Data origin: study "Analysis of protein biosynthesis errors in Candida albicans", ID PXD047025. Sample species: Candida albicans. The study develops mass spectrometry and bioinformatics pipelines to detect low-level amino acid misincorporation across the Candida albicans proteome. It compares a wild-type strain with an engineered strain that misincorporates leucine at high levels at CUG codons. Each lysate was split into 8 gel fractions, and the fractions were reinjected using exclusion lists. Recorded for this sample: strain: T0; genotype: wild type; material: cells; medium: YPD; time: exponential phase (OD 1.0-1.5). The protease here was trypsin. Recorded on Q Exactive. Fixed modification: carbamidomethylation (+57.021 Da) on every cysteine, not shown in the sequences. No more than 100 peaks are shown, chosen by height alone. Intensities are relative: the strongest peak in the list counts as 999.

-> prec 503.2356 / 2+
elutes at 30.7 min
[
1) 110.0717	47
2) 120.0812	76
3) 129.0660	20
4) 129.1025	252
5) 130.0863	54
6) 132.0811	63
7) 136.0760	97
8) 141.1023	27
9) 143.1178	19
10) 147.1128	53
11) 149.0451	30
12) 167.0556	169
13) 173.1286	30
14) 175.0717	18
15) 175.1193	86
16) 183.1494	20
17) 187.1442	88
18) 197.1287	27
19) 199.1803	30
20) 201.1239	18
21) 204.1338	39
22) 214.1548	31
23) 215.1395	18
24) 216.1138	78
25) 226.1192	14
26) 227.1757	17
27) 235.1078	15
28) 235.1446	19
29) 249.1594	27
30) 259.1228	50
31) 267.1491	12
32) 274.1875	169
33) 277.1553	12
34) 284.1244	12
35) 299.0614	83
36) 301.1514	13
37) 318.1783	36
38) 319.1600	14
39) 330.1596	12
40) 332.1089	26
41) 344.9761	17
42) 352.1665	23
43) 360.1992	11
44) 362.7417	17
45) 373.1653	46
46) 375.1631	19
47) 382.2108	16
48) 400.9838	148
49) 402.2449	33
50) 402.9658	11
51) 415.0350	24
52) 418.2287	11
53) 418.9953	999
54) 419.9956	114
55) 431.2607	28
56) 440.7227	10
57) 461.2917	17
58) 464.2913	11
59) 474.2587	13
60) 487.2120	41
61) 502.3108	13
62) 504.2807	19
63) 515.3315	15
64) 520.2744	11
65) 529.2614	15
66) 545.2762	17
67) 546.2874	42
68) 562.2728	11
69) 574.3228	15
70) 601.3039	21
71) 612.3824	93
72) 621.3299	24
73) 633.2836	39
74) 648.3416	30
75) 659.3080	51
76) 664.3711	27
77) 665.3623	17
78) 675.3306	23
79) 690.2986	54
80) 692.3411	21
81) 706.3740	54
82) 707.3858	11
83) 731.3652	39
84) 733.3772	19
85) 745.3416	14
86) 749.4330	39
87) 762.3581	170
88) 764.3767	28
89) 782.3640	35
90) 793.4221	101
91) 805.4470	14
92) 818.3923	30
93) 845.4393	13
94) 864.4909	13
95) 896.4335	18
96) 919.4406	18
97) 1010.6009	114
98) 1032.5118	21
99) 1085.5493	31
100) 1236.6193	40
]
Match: GWSEDLNGK (90%)
Monoisotopic mass: 1004.4563 Da
Precursor error: +0.3 ppm
Explained intensity: 17%
Backbone bonds with an ion: 7 of 8
Protein: Fma1p (FMA1, A0A1D8PDA4)
Position in protein: 231-239
Species: Candida albicans
Neutral mass: 1004.457 Da
Order taken from the database: G1-W2
Ions assigned:
  129.1025 y(1)-H2O
  130.0863 y(1)-NH3
  147.1128 y(1)
  204.1338 y(2)
  216.1138 a(2)
  301.1514 y(3)-NH3
  318.1783 y(3)
  431.2607 y(4)
  529.2614 y(5)-NH3
  546.2874 y(5)
  675.3306 y(6)
  745.3416 y(7)-NH3
  762.3581 y(7)